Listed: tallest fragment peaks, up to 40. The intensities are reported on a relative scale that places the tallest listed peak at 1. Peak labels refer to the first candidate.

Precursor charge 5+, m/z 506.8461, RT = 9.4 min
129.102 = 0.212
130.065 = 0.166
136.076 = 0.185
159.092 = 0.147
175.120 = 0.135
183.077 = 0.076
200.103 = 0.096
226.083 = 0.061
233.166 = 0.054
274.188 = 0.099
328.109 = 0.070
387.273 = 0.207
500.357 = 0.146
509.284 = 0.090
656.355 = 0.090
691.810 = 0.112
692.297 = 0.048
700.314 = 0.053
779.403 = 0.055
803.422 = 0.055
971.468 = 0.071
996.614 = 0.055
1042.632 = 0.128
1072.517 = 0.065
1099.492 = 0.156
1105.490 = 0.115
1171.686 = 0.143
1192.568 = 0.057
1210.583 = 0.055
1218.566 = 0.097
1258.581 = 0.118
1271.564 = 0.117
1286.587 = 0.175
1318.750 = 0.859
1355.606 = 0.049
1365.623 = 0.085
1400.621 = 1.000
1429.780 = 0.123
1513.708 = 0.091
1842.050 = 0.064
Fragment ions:
  175.12 y1
  274.19 y2
  387.27 y3
  500.36 y4
  1192.57 y20-H2O++
  226.08 b2-NH3
  328.11 b3-H2O
  136.08 imm(Y)
Peptide candidates:
* QNCDQFEKLGEYGFQNELIVR | 60%
Neutral mass: 2529.194 Da

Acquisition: Peptides were produced with trypsin as the protease. Which instrument? Q Exactive.